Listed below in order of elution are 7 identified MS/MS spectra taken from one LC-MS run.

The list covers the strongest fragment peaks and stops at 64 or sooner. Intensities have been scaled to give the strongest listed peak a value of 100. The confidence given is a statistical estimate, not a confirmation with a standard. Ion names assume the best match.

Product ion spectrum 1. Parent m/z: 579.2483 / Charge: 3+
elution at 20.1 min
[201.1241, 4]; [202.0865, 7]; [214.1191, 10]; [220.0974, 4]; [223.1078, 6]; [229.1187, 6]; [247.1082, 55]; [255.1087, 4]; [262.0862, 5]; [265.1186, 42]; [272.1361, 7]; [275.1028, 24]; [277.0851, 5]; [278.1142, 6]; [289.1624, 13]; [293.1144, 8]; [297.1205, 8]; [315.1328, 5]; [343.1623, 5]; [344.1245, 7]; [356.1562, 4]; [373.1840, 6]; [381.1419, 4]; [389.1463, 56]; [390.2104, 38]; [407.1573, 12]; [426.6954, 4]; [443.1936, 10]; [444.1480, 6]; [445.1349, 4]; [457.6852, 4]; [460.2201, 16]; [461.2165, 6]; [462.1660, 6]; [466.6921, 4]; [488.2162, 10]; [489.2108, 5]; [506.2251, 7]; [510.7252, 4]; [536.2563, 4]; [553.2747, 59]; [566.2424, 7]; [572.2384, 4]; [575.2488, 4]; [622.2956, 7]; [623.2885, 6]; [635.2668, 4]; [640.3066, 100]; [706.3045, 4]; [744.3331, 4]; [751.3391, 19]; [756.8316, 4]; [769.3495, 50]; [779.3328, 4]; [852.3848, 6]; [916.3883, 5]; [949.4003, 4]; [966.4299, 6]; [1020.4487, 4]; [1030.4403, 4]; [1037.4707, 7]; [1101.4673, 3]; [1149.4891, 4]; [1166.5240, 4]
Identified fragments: 289.1624 -> y2 +NR | 390.2104 -> y3 +T | 553.2747 -> y4 +Y | 640.3066 -> y5 +S | 769.3495 -> y6 +E | 916.3883 -> y7 +M[+15.9949] | 1101.4673 -> y9 +AN | 293.1144 -> b2 +EY | 407.1573 -> b3 +N | 506.2251 -> b4 +V | 635.2668 -> b5 +E | 706.3045 -> b6 +A | 272.1361 -> y2-NH3 | 373.1840 -> y3-NH3 | 622.2956 -> y5-H2O | 751.3391 -> y6-H2O | 852.3848 -> y7-CH4SO | 966.4299 -> y8-CH4SO | 1037.4707 -> y9-CH4SO | 275.1028 -> b2-H2O | 389.1463 -> b3-H2O | 488.2162 -> b4-H2O | 265.1186 -> a2 | 201.1241 -> int VE-CO | 214.1191 -> int NV | 229.1187 -> int VE | 262.0862 -> int NM[+15.9949] | 277.0851 -> int M[+15.9949]E | 278.1142 -> int YN | 297.1205 -> int EAN-H2O | 315.1328 -> int EAN | 343.1623 -> int NVE | 462.1660 -> int EANM[+15.9949]
Best candidate: EYNVEANM[+15.9949]ESYTNR, 99%
Precursor mass error: +4.3 ppm; Bond coverage: 11 of 13; Stretches of unproven order: E1-Y2, N13-R14

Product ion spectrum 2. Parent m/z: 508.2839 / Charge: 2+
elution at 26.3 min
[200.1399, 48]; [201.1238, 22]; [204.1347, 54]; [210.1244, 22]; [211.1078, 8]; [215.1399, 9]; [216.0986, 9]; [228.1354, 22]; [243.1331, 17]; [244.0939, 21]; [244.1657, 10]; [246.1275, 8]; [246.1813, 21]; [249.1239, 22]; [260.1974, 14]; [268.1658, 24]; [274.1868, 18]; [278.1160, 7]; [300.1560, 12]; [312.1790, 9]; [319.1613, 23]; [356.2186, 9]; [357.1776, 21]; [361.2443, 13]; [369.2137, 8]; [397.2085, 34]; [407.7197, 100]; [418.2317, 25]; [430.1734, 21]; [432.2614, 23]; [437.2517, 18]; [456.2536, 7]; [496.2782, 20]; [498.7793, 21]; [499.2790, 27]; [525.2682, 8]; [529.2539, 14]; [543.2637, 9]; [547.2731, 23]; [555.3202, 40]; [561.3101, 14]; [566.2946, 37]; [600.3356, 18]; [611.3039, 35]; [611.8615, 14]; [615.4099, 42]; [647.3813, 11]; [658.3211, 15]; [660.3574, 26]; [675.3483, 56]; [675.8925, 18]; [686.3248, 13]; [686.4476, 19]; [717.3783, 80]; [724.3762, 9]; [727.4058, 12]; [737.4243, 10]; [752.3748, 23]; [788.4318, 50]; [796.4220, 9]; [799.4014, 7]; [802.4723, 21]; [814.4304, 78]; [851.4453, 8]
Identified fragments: 246.1813 -> y2 +VK | 432.2614 -> y3 +W | 561.3101 -> y4 +E | 675.3483 -> y5 +N | 788.4318 -> y6 +I | 228.1354 -> b2 +QV | 658.3211 -> y5-NH3 | 210.1244 -> b2-H2O | 211.1078 -> b2-NH3 | 437.2517 -> b4-H2O | 566.2946 -> b5-H2O | 752.3748 -> b6-H2O | 851.4453 -> b7-H2O | 200.1399 -> a2 | 499.2790 -> precursor-H2O^2 | 357.1776 -> int INE | 430.1734 -> int NEW
Best candidate: QVINEWVK, 99%
Precursor mass error: +3.4 ppm; Bond coverage: 5 of 7; Stretches of unproven order: Q1-V2, V7-K8

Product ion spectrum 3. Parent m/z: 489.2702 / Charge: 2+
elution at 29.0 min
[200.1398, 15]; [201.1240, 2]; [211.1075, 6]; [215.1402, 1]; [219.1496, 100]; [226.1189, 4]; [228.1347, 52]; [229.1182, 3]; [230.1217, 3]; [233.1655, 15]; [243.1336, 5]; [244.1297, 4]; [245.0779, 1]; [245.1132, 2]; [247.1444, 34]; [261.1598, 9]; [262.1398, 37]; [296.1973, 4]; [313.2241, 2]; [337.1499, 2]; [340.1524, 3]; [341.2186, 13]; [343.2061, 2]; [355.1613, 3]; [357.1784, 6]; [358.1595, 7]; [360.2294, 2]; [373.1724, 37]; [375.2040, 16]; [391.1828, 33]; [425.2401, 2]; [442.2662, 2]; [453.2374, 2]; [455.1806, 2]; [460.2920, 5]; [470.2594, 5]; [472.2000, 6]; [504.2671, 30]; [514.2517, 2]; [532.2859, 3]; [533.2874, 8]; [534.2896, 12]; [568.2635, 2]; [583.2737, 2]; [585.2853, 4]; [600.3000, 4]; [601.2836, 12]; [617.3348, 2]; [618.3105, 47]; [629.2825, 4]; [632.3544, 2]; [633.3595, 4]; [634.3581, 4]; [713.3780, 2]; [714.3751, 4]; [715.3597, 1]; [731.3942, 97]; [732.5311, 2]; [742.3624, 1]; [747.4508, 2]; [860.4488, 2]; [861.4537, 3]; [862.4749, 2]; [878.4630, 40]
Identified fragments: 262.1398 -> y2 +DK | 391.1828 -> y3 +E | 504.2671 -> y4 +I | 618.3105 -> y5 +N | 731.3942 -> y6 +L | 878.4630 -> y7 +F | 247.1444 -> b2 +VF | 360.2294 -> b3 +L | 244.1297 -> y2-H2O | 245.1132 -> y2-NH3 | 373.1724 -> y3-H2O | 600.3000 -> y5-H2O | 601.2836 -> y5-NH3 | 713.3780 -> y6-H2O | 860.4488 -> y7-H2O | 219.1496 -> a2 | 200.1398 -> int LN-CO | 215.1402 -> int IE-CO | 228.1347 -> int LN | 233.1655 -> int FL-CO | 243.1336 -> int IE | 245.0779 -> int ED | 261.1598 -> int FL | 340.1524 -> int IED-H2O | 341.2186 -> int LNI | 357.1784 -> int NIE | 358.1595 -> int IED | 375.2040 -> int FLN | 470.2594 -> int LNIE
Best candidate: VFLNIEDK, 99%
Precursor mass error: +3.0 ppm; Bond coverage: 6 of 7; Stretches of unproven order: D7-K8

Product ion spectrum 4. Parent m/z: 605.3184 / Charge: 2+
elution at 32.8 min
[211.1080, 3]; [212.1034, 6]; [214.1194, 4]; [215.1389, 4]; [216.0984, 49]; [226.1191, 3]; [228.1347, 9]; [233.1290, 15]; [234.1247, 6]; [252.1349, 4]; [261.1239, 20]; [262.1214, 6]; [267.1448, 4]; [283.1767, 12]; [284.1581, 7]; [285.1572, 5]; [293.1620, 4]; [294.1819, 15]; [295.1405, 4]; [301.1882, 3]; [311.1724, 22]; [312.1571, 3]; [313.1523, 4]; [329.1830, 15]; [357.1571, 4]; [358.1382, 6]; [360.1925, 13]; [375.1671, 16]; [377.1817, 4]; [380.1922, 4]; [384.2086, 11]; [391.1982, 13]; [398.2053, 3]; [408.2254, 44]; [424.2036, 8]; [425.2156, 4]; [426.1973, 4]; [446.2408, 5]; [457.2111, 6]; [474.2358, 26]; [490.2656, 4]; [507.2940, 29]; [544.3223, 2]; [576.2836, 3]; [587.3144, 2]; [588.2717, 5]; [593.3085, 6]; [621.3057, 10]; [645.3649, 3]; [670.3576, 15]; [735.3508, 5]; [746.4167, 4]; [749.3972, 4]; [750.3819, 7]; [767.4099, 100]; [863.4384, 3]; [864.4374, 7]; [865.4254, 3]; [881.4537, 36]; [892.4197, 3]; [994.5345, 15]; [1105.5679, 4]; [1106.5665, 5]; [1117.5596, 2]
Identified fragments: 294.1819 -> y2 +FK | 408.2254 -> y3 +N | 507.2940 -> y4 +V | 670.3576 -> y5 +Y | 767.4099 -> y6 +P | 384.2086 -> y6^2 | 881.4537 -> y7 +N | 994.5345 -> y8 +L | 216.0984 -> b2 +NT | 329.1830 -> b3 +L | 391.1982 -> y3-NH3 | 490.2656 -> y4-NH3 | 750.3819 -> y6-NH3 | 311.1724 -> b3-H2O | 312.1571 -> b3-NH3 | 425.2156 -> b4-H2O | 426.1973 -> b4-NH3 | 301.1882 -> a3 | 212.1034 -> int NP | 214.1194 -> int VN | 215.1389 -> int TL | 228.1347 -> int LN | 233.1290 -> int PY-CO | 234.1247 -> int NF-CO | 261.1239 -> int PY | 262.1214 -> int NF | 360.1925 -> int PYV | 375.1671 -> int NPY | 377.1817 -> int YVN | 474.2358 -> int NPYV | 621.3057 -> int PYVNF
Best candidate: NTLNPYVNFK, 99%
Precursor mass error: +2.7 ppm; Bond coverage: 7 of 9; Stretches of unproven order: N1-T2, F9-K10

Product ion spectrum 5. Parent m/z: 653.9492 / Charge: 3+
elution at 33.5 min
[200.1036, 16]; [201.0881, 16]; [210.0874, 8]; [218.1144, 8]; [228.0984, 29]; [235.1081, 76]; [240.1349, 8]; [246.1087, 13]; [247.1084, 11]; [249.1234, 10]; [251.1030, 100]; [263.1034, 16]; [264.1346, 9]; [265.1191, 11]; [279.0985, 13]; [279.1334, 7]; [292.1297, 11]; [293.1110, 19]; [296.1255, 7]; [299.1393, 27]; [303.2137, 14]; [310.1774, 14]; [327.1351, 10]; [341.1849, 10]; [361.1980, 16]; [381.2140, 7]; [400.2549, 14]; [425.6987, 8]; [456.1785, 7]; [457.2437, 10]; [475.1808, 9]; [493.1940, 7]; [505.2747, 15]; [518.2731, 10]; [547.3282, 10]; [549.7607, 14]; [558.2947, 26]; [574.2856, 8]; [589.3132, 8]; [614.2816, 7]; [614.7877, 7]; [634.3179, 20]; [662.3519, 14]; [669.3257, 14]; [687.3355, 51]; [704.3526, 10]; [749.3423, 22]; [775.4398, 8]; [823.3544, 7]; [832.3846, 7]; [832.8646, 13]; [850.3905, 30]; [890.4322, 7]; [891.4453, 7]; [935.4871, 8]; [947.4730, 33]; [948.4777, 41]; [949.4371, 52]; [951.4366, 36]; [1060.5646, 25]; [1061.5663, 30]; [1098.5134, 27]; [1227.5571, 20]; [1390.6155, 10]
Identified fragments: 303.2137 -> y2 +RK | 505.2747 -> y4 +SD | 634.3179 -> y5 +E | 749.3423 -> y6 +D | 850.3905 -> y7 +T | 425.6987 -> y7^2 | 951.4366 -> y8 +T | 1098.5134 -> y9 +F | 549.7607 -> y9^2 | 1227.5571 -> y10 +E | 614.2816 -> y10^2 | 1390.6155 -> y11 +Y | 279.0985 -> b2 +DY | 832.3846 -> y7-H2O | 832.8646 -> y13-NH3^2 | 251.1030 -> a2 | 456.1785 -> int YYE | 614.7877 -> y10^2 M+1
Best candidate: DYQYYEFTTDESDRK, 99%
Precursor mass error: +4.5 ppm; Bond coverage: 10 of 14; Stretches of unproven order: D1-Y2, Q3-Y4, S12-D13, R14-K15

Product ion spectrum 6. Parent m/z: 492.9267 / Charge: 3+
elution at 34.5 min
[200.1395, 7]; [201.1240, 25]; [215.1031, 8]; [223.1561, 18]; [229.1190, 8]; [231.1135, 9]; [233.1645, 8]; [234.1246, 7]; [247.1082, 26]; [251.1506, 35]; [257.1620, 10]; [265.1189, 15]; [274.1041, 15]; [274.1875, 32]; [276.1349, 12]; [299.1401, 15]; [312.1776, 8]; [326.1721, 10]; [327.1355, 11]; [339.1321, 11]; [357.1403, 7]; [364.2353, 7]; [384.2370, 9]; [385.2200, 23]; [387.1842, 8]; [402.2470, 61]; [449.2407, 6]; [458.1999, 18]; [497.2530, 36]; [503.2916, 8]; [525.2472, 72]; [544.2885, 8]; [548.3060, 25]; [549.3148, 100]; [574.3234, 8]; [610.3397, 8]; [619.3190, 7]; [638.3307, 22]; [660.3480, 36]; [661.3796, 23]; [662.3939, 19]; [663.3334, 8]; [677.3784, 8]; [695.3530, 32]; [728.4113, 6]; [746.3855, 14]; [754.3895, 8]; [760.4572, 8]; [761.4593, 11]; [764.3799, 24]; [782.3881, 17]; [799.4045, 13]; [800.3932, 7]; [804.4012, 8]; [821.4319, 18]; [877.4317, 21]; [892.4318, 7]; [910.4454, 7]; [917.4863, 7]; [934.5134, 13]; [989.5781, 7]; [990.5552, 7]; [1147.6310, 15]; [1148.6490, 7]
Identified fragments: 274.1875 -> y2 +VR | 402.2470 -> y3 +Q | 549.3148 -> y4 +F | 677.3784 -> y5 +Q | 821.4319 -> y7 +GS | 934.5134 -> y8 +L | 800.3932 -> b7 | 257.1620 -> y2-NH3 | 384.2370 -> y3-H2O | 385.2200 -> y3-NH3 | 660.3480 -> y5-NH3 | 804.4012 -> y7-NH3 | 917.4863 -> y8-NH3 | 525.2472 -> b4-H2O | 638.3307 -> b5-H2O | 695.3530 -> b6-H2O | 782.3881 -> b7-H2O | 910.4454 -> b8-H2O | 265.1189 -> a2 | 223.1561 -> int LH-CO | 251.1506 -> int LH | 276.1349 -> int QF | 364.2353 -> int LHL
Best candidate: EYLHLGSQFQVR, 99%
Precursor mass error: +4.2 ppm; Bond coverage: 6 of 11; Stretches of unproven order: E1-H4, G6-S7, V11-R12

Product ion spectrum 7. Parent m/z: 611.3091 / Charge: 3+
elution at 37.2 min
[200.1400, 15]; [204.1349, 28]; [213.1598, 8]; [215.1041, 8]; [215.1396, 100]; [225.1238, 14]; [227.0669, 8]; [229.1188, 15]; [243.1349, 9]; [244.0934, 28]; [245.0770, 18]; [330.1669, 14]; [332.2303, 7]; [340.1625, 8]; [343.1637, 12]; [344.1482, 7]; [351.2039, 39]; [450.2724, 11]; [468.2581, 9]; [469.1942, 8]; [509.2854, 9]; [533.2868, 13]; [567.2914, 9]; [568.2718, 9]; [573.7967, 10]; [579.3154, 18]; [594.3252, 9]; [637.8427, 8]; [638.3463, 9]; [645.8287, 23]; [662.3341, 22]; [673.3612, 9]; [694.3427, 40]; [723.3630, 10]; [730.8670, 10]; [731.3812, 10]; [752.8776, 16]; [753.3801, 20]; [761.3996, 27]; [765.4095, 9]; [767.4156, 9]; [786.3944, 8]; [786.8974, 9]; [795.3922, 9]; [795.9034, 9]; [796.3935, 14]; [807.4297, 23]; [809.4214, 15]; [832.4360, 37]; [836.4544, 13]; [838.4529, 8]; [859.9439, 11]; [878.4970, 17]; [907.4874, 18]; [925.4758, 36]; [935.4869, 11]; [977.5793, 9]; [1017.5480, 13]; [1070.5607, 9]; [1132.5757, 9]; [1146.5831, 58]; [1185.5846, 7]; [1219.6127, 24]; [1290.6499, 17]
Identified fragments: 204.1349 -> y2 +GK | 351.2039 -> y3 +F | 450.2724 -> y4 +V | 579.3154 -> y5 +E | 694.3427 -> y6 +D | 807.4297 -> y7 +L | 935.4869 -> y9 +GA | 1146.5831 -> y11 +PN | 573.7967 -> y11^2 | 637.8427 -> y12^2 +K | 673.3612 -> y13^2 +A | 795.3922 -> y15^2 +ED | 243.1349 -> b2 +EI | 786.3944 -> y15-H2O^2 | 225.1238 -> b2-H2O | 469.1942 -> b4-H2O | 215.1396 -> a2 | 340.1625 -> int PNGA | 344.1482 -> int DEV | 568.2718 -> int PNGALD | 638.3463 -> y12^2 M+1 | 786.8974 -> y15-H2O^2 M+1
Best candidate: EIEDAKPNGALDEVFGK, 99%
Precursor mass error: +3.0 ppm; Bond coverage: 11 of 16; Stretches of unproven order: E1-I2, E3-D4, P7-N8, G9-A10, G16-K17

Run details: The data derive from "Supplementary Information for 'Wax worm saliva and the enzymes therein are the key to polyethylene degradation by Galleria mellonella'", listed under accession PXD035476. The biological source of the sample is Galleria mellonella. Saliva diluted in Tris-Cl/NaCl/DTT/glycerol buffer; tryptic peptides separated on Easy-nLC 1000 with PepMap C18 (15 cm), 60 min gradient; Q Exactive HF, data-dependent top-15 HCD, positive mode; Sequest/Proteome Discoverer search. For digestion, trypsin was used. Instrument | Q Exactive HF.